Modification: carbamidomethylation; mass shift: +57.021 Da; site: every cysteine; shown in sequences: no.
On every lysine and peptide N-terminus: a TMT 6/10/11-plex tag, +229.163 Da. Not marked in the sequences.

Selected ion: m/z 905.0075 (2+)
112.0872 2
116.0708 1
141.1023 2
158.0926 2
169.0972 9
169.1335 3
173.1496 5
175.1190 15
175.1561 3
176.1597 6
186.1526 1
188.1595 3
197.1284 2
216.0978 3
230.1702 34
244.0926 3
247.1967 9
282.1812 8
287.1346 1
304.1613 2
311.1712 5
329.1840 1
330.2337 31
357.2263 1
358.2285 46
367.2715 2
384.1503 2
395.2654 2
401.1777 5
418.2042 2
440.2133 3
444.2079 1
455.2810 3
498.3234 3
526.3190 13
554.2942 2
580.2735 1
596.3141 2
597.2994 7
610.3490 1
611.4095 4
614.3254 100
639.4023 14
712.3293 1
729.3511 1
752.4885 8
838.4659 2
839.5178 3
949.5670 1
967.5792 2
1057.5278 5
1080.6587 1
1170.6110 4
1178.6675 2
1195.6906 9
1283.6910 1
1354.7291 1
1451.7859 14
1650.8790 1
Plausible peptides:
#1 QPAIISQLDPVNER, probability 0.99
Molecular formula: C76[13C]4H134N21[15N]O25
Calculated mass: 1807.9995 Da
Mass error: +0.5 ppm
Bonds covered: 12 of 13
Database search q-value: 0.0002
From protein: ATP-dependent RNA helicase A (DHX9, Q08211)
Protein positions: 1117-1130
Taxon: Homo sapiens
Precursor neutral mass: 1808.000 Da
What each peak is:
175.1190: y1
304.1613: y2
418.2042: y3
614.3254: y5
729.3511: y6
1057.5278: y9
1170.6110: y10
1283.6910: y11
1354.7291: y12
1451.7859: y13
358.2285: b1
455.2810: b2
526.3190: b3
639.4023: b4
752.4885: b5
839.5178: b6
967.5792: b7
1080.6587: b8
1195.6906: b9
158.0926: y1-NH3
287.1346: y2-NH3
401.1777: y3-NH3
596.3141: y5-H2O
597.2994: y5-NH3
712.3293: y6-NH3
949.5670: b7-H2O
1178.6675: b9-NH3
330.2337: a1
498.3234: a3
611.4095: a4
141.1023: int(PA-CO)
169.0972: int(PA)
169.1335: int(PV-CO)
197.1284: int(PV)
216.0978: int(SQ)
244.0926: int(NE)
282.1812: int(PAI)
311.1712: int(PVN)
329.1840: int(ISQ)
395.2654: int(PAII)
440.2133: int(PVNE)
444.2079: int(SQLD)
112.0872: imm. R-NH3
230.1702: tag ion

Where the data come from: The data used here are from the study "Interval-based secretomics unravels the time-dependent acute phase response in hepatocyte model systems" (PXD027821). The sample comes from Homo sapiens. Conditions of this sample: material: secretome (cell culture supernatant). Peptides were produced with trypsin as the protease. Instrument: Q Exactive.